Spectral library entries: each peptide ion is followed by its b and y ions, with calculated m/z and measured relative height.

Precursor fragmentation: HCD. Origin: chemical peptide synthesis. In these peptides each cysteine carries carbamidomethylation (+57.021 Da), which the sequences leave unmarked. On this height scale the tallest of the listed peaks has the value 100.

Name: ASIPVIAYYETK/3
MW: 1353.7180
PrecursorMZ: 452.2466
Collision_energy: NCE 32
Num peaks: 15
147.113 36 y1
159.076 26 b2
248.160 25 y2
272.160 33 b3
352.169 12 y5++
369.213 93 b4
377.203 13 y3
468.282 100 b5
540.266 68 y4
542.290 12 y9++
581.366 15 b6
703.330 60 y5
774.367 68 y6
887.451 29 y7
986.519 9 y8

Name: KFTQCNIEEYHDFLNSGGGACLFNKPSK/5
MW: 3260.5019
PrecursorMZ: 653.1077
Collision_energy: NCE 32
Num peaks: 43
147.113 43 y1
234.145 20 y2
253.142 9 b4++
276.171 19 b2
331.198 100 y3
333.157 10 b5++
360.706 6 y6++
374.531 4 y10+++
377.218 12 b3
393.538 7 y11+++
417.248 10 y7++
446.721 15 b7++
459.293 26 y4
497.263 52 y8++
505.277 36 b4
532.781 38 y9++
561.292 42 y10++
573.336 43 y5
589.803 68 y11++
618.314 85 y12++
661.830 64 y13++
665.308 23 b5
704.670 4 y19+++
718.851 22 y14++
720.404 76 y6
725.825 8 b11++
747.685 5 y20+++
779.350 81 b6
783.338 73 b12++
790.699 13 y21+++
833.488 40 y7
856.872 49 b13++
892.435 20 b7
906.441 14 y17++
913.414 26 b14++
962.438 8 y25+++
970.436 18 b15++
993.519 31 y8
1021.477 5 b8
1064.556 14 y9
1121.577 6 y10
1150.520 6 b9
1178.599 9 y11

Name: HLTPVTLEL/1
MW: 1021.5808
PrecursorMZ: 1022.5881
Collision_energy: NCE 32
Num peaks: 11
251.150 100 b2
261.145 11 y2
352.198 88 b3
449.251 7 b4
475.276 6 y4
548.319 31 b5
649.367 16 b6
671.397 61 y6
762.451 21 b7
772.445 27 y7
891.493 30 b8

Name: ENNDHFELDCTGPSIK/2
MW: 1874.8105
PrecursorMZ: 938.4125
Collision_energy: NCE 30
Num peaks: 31
147.113 39 y1
244.093 11 b2
260.197 30 y2
347.229 13 y3
358.136 2 b3
444.282 71 y4
473.163 10 b4
501.303 78 y5
557.725 3 b9++
602.351 33 y6
610.222 70 b5
702.335 72 y12++
757.290 49 b6
759.848 12 y13++
762.381 80 y7
808.818 3 b14++
816.870 21 y14++
865.360 11 b15++
873.891 23 y15++
877.408 61 y8
886.333 47 b7
990.492 61 y9
999.417 30 b8
1114.444 42 b9
1119.535 84 y10
1266.604 100 y11
1274.474 11 b10
1375.522 8 b11
1403.662 23 y12
1432.543 21 b12
1518.689 7 y13

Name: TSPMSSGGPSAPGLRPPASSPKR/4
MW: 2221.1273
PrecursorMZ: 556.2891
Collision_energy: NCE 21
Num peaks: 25
189.087 22 b2
286.140 2 b3
417.180 6 b4
421.582 38 y12+++
445.261 3 y13+++
504.212 4 b5
506.623 15 y15+++
525.630 8 y16+++
544.637 19 y17+++
573.648 14 y18+++
574.331 8 y5
583.344 6 y11++
591.244 2 b6
602.659 37 y19+++
631.870 100 y12++
646.339 11 y20+++
667.389 9 y13++
678.690 73 y21+++
705.287 2 b8
710.905 4 y14++
759.431 4 y15++
787.942 2 y16++
816.452 3 y17++
903.484 2 y19++
960.409 3 b11

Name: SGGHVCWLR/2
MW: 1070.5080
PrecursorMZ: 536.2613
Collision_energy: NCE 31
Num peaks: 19
145.061 5 b2
175.119 23 y1
202.082 2 b3
288.203 8 y2
339.141 49 b4
392.663 1 b7++
435.724 53 y6++
438.210 24 b5
464.235 29 y7++
474.282 16 y3
492.745 23 y8++
598.240 8 b6
634.313 100 y4
733.381 91 y5
784.320 6 b7
870.440 7 y6
897.404 4 b8
927.462 5 y7
984.483 1 y8

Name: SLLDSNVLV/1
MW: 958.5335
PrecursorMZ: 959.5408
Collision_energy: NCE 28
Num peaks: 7
201.123 18 b2
314.207 9 b3
429.234 19 b4
516.266 10 b5
630.309 21 b6
729.378 100 b7
842.462 13 b8

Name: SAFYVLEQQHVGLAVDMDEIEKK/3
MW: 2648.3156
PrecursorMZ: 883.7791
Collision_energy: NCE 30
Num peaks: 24
147.113 11 y1
159.076 26 b2
275.208 28 y2
306.145 100 b3
404.250 14 y3
469.208 44 b4
517.334 7 y4
553.774 6 y9++
568.277 21 b5
646.377 12 y5
681.361 5 b6
761.404 9 y6
792.409 19 y14++
856.438 13 y15++
892.444 24 y7
920.467 12 y16++
984.988 26 y17++
1007.471 25 y8
1041.530 56 y18++
1091.065 25 y19++
1106.540 24 y9
1177.577 19 y10
1347.682 35 y12
1446.751 9 y13